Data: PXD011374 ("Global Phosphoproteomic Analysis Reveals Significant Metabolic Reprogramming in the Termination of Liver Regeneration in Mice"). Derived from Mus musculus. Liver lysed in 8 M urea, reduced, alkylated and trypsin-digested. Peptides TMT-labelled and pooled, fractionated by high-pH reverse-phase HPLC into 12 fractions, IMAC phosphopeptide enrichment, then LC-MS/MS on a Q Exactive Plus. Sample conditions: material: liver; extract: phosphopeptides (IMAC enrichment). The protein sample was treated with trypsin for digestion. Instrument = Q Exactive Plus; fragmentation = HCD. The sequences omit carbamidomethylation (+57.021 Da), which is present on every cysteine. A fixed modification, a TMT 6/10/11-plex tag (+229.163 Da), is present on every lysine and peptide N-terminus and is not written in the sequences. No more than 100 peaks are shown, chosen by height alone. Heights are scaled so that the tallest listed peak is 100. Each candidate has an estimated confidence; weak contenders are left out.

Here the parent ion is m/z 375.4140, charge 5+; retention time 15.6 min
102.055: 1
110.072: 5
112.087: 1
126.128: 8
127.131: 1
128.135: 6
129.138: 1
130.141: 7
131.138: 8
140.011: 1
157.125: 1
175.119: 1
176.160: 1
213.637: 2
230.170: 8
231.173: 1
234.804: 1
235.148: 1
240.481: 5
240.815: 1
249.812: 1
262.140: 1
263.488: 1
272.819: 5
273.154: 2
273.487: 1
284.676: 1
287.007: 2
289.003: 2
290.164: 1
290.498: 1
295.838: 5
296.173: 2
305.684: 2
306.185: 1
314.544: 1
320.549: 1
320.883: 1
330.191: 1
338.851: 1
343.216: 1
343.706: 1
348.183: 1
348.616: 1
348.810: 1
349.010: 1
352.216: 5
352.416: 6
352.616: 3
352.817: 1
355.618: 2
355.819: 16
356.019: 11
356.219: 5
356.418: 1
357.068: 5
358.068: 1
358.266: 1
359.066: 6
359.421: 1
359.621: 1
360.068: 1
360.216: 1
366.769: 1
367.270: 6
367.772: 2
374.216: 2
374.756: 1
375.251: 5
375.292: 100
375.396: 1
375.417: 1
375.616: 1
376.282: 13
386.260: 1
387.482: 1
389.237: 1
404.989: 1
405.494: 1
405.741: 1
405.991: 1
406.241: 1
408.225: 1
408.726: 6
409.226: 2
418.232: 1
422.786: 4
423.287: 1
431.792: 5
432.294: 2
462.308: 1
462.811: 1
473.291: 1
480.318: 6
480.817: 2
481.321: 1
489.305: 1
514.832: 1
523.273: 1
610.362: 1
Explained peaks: E immonium = 102.06; H immonium = 110.07; R-NH3 immonium = 112.09; reporter = 126.13; reporter = 127.13; reporter = 128.14; reporter = 129.14; reporter = 130.14; reporter = 131.14; cleaved tag = 230.17; cleaved tag M+1 = 231.17; b4(3+) = 249.81; b3(2+) = 305.68; b3(2+) M+1 = 306.19; y4(3+) = 320.55; y4(3+) M+1 = 320.88; precursor-H3PO4(5+) = 355.82; precursor-H3PO4(5+) M+1 = 356.02; precursor-H3PO4(5+) M+2 = 356.22; precursor-H3PO4(5+) M+3 = 356.42; y1-H2O = 358.27; y2(2+) = 367.27; y2(2+) M+1 = 367.77; precursor(5+) = 375.42; precursor(5+) M+1 = 375.62; b5-H3PO4(2+) = 408.73; b5-H3PO4(2+) M+1 = 409.23; y3-H2O(2+) = 422.79; y3-H2O(2+) M+1 = 423.29; y3(2+) = 431.79; y3(2+) M+1 = 432.29; y4(2+) = 480.32; y4(2+) M+1 = 480.82; y4(2+) M+2 = 481.32; y5-H3PO4(2+) = 514.83; b3 = 610.36
Proposed peptide: SHRHS[Phospho]PEKK (prob. 99%)
Chemical formula: C70[13C]12H137N21[15N]3O23P
Error: -0.2 ppm
Explained intensity: 38%
Backbone bonds with an ion: 5 of 8
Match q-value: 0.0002
From protein: Corepressor interacting with RBPJ 1 (Cir1, Q9DA19)
Residues: 375-383
Precursor neutral mass: 1872.034 Da
Residues the ladder does not order: S1-R3